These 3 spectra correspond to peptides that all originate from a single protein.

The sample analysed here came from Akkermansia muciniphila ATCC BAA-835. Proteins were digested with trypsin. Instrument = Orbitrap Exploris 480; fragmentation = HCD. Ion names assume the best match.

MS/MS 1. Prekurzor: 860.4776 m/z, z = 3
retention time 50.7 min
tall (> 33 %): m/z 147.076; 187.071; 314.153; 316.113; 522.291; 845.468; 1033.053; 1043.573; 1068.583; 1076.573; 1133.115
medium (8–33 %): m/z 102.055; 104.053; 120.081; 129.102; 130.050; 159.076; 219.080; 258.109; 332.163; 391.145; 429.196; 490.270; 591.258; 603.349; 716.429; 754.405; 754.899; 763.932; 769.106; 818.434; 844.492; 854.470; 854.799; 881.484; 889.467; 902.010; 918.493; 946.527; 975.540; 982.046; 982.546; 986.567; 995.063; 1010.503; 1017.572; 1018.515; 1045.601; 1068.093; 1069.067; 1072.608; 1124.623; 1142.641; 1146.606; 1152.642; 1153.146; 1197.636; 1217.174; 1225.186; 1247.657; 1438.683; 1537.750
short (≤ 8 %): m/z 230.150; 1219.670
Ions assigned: 102.055 [immonium E], 104.053 [immonium M], 120.081 [immonium F], 130.050 [y(1)-NH3+], 147.076 [y(1)+], 219.080 [b(2)+], 258.109 [y(2)-H2O+], 314.153 [b(3)-H2O+], 332.163 [b(3)+], 391.145 [y(3)+], 591.258 [y(5)+], 754.405 [y(13)++], 818.434 [y(7)+], 844.492 [b(8)+], 854.470 [precursor-H2O+++], 854.799 [precursor-NH3+++], 881.484 [b(16)++], 889.467 [y(8)+], 982.046 [y(17)++], 982.546 [y(17)++ M+1], 986.567 [b(18)-NH3++], 995.063 [b(18)++], 1017.572 [y(18)++], 1018.515 [y(9)+], 1045.601 [b(19)++], 1068.093 [y(19)++], 1072.608 [b(10)+], 1124.623 [y(20)++], 1146.606 [y(10)+], 1152.642 [b(21)++], 1153.146 [b(21)++ M+1], 1217.174 [b(22)++], 1219.670 [b(11)+], 1247.657 [y(11)+]
Matches:
1) MSLLTAKVLDFLTKEAKVTVDEQ	90%
Apparently also in the isolation window: DAELSDFIYRVEVPTELISEVR/3 at m/z 860.78, with 187.071 [b(2)+], 316.113 [b(3)+], 429.196 [b(4)+], 603.349 [y(5)+], 716.429 [y(6)+], 845.468 [y(7)+], 946.527 [y(8)+], 1043.573 [y(9)+], 1142.641 [y(10)+], 1438.683 [b(12)+], 1537.750 [b(13)+]

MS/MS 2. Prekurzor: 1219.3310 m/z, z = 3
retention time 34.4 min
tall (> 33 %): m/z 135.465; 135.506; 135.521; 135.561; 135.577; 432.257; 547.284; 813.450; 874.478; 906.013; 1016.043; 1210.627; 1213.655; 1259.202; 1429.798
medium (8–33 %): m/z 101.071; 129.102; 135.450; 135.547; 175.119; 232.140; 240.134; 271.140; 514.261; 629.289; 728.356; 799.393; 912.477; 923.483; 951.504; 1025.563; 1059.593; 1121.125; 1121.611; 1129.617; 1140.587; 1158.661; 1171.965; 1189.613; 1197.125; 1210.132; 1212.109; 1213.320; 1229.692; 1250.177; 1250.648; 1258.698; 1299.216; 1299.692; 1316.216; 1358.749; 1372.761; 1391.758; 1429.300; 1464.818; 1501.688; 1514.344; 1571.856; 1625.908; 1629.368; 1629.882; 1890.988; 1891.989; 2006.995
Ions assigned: 101.071 [immonium Q], 175.119 [y(1)+], 232.140 [y(2)+], 271.140 [b(3)+], 514.261 [b(5)+], 629.289 [b(6)+], 728.356 [b(7)+], 799.393 [b(8)+], 813.450 [y(16)++], 874.478 [y(8)+], 906.013 [y(18)++], 912.477 [b(9)+], 923.483 [b(17)++], 1016.043 [b(19)++], 1025.563 [b(10)+], 1059.593 [y(10)+], 1121.125 [y(22)++], 1140.587 [b(11)+], 1158.661 [y(11)+], 1171.965 [y(33)+++], 1213.320 [precursor-H2O+++], 1213.655 [precursor-NH3+++], 1229.692 [y(12)+], 1250.177 [y(24)-NH3++], 1258.698 [y(24)++], 1259.202 [y(24)++ M+1], 1316.216 [y(25)++], 1358.749 [y(13)+], 1372.761 [y(26)++], 1391.758 [b(27)++], 1429.300 [y(27)++], 1429.798 [y(14)+], 1464.818 [y(28)++], 1514.344 [y(29)++], 1571.856 [y(30)++], 1625.908 [y(16)+], 1629.368 [y(31)++], 1629.882 [y(31)++ M+1]
Matches:
1) AAQKDDVAIIDFKTTLDGKPVAEAVGKPVGFLEGR	99%

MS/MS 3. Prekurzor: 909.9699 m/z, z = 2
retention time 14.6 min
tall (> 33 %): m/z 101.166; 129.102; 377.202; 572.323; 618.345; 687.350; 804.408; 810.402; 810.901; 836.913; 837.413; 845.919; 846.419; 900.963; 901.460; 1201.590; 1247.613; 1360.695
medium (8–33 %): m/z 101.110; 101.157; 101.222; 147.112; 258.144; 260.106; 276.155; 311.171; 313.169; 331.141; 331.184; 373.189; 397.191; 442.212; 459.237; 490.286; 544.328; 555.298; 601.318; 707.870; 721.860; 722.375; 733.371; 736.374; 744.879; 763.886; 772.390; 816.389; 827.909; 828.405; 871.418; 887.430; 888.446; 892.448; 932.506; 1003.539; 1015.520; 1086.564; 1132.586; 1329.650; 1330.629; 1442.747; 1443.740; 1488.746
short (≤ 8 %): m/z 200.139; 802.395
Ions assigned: 129.102 [y(1)-H2O+], 147.112 [y(1)+], 200.139 [b(2)+], 258.144 [y(2)-H2O+], 260.106 [int MQ], 276.155 [y(2)+], 313.169 [b(3)-H2O+], 331.141 [int AMQ], 331.184 [b(3)+], 373.189 [int MQI], 377.202 [y(3)+], 442.212 [b(4)-NH3+], 459.237 [b(4)+], 490.286 [y(4)+], 544.328 [a(5)+], 555.298 [b(5)-NH3+], 572.323 [b(5)+], 601.318 [y(5)-NH3+], 618.345 [y(5)+], 687.350 [b(6)+], 721.860 [b(13)++], 733.371 [y(6)+], 736.374 [y(13)-NH3++], 744.879 [y(13)++], 763.886 [b(14)-NH3++], 772.390 [b(14)++], 804.408 [y(7)+], 810.402 [y(14)++], 810.901 [y(14)++ M+1], 816.389 [b(7)+], 827.909 [b(15)-H2O++], 828.405 [b(15)-NH3++], 836.913 [b(15)++], 837.413 [y(15)-NH3++], 845.919 [y(15)++], 846.419 [y(15)++ M+1], 887.430 [b(8)+], 900.963 [precursor-H2O++], 901.460 [precursor-NH3++], 932.506 [y(8)+], 1003.539 [y(9)+], 1015.520 [b(9)+], 1086.564 [b(10)+], 1132.586 [y(10)+], 1201.590 [b(11)+], 1247.613 [y(11)+], 1329.650 [b(12)+], 1360.695 [y(12)+], 1442.747 [b(13)+], 1443.740 [b(13)+ M+1], 1488.746 [y(13)+]
Matches:
1) KAMQIDEAKADQITEK	99%

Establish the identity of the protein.
Trigger factor (tig, B2UQZ3).

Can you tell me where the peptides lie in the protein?
AAQKDDVAIIDFKTTLDGKPVAEAVGKPVGFLEGR (157-191), KAMQIDEAKADQITEK (286-301), MSLLTAKVLDFLTKEAKVTVDEQ (414-436).

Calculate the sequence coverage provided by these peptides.
A total of 74 of 436 residues (17%).